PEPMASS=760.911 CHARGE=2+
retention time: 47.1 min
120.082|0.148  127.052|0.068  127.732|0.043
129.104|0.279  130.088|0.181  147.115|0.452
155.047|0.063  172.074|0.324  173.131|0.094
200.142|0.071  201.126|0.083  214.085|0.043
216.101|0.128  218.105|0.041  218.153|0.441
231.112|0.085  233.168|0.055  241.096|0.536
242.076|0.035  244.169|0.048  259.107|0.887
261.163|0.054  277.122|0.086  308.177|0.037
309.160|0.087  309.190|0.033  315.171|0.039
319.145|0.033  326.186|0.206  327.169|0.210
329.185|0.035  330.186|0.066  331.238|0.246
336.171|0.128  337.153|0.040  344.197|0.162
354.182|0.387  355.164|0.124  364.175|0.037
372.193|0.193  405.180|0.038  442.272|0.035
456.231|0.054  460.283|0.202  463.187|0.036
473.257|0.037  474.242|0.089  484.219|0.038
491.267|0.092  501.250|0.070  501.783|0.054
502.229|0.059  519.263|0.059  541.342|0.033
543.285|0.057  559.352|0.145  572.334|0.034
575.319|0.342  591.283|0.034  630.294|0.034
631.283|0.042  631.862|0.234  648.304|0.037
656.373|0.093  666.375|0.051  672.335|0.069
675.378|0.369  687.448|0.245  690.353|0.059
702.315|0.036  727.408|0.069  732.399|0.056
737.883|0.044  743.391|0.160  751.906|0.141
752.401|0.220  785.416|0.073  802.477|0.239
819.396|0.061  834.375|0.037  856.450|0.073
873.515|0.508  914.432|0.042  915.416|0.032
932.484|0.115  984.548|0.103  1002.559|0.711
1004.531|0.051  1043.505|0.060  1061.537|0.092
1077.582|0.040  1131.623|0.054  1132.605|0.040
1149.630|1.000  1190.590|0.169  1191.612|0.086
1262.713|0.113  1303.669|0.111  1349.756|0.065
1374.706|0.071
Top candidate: GNSLFEADKVELAK
Estimated probability: 99%
PTMs: none; Formula: C67H109N17O23; Backbone bonds with an ion: 13 of 13; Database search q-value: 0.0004; Termini: one end was not made by the enzyme
What each peak is:
120.08  imm(F)
129.10  y1-H2O
130.09  y1-NH3
147.12  y1
155.05  b2-NH3
172.07  b2
200.14  y2-H2O
201.13  y2-NH3
218.15  y2
231.11  a3
233.17  internal-LF-CO
241.10  b3-H2O
259.11  b3
261.16  internal-LF
277.12  internal-FE
315.17  internal-NSL
331.24  y3
344.20  a4
354.18  b4-H2O
355.16  b4-NH3
372.19  b4
442.27  y4-H2O
460.28  y4
463.19  internal-FEAD
491.27  a5
501.25  b5-H2O
501.78  y9^2
519.26  b5
541.34  y5-H2O
559.35  y5
575.32  y10^2
630.29  b6-H2O
631.28  b6-NH3
631.86  y11^2
648.30  b6
666.38  y12-H2O^2
675.38  y12^2
687.45  y6
702.32  b7-NH3
732.40  y13^2
751.91  precursor-H2O^2
752.40  precursor-NH3^2
802.48  y7
834.38  b8
873.52  y8
984.55  y9-H2O
1002.56  y9
1061.54  b10
1131.62  y10-H2O
1132.61  y10-NH3
1149.63  y10
1190.59  b11
1262.71  y11
1303.67  b12
1349.76  y12
1374.71  b13

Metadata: Conditions of this sample: material: bacterial cells; medium: meat simulation medium; time: exponential growth phase. Protein digestion was performed with trypsin. Note that the data were acquired on Q Exactive HF-X with HCD fragmentation.